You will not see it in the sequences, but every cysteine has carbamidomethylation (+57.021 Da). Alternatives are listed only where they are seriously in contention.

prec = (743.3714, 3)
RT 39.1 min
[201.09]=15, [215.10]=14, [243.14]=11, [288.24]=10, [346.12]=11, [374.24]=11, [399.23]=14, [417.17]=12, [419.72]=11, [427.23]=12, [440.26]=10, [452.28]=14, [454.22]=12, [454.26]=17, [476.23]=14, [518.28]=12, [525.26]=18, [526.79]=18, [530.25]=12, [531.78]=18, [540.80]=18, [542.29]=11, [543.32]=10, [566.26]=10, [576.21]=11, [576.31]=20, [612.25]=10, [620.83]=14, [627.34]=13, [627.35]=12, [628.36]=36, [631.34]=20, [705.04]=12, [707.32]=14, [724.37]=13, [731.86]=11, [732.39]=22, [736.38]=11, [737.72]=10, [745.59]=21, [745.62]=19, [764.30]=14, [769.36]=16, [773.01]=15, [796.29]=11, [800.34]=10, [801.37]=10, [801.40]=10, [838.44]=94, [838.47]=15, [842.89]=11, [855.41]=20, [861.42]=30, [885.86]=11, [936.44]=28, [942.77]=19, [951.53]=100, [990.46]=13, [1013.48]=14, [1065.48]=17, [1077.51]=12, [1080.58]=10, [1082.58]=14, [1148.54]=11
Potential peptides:
1. IREDLPNLEASEETEQINK [99%]
Modifications: none | Molecular formula: C93H154N26O37 | Theoretical neutral mass: 2227.0968 Da | Cleavages seen: 11 of 18 | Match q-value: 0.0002 | Precursor neutral mass: 2227.092 Da
Assignments:
| m/z | ion |
|---|---|
| 374.24 | y3 |
| 631.34 | y5 |
| 732.39 | y6 |
| 861.42 | y7 |
| 990.46 | y8 |
| 1077.51 | y9 |
| 1148.54 | y10 |
| 801.37 | y14(2+) |
| 399.23 | b3 |
| 627.35 | b5 |
| 838.44 | b7 |
| 419.72 | b7(2+) |
| 951.53 | b8 |
| 1080.58 | b9 |
| 540.80 | b9(2+) |
| 576.31 | b10(2+) |
| 243.14 | y4-NH3(2+) |
| 530.25 | y9-H2O(2+) |
| 566.26 | y10-NH3(2+) |
| 531.78 | b9-H2O(2+) |
| 855.41 | b15-NH3(2+) |
| 346.12 | int. SEE |

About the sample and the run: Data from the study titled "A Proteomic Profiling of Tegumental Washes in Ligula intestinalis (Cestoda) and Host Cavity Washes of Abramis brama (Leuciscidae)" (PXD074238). Washes in PBS with protease inhibitors; SDS lysis, TCEP reduction, chloroacetamide alkylation, S-Trap trypsin digestion; nano-LC on Aurora C18 column, 70-min gradient; timsTOF Pro positive-mode DDA-PASEF. Experimental condition: extract: PBS wash with protease inhibitors. Digestion of the proteins employed trypsin. Instrument used: timsTOF Pro.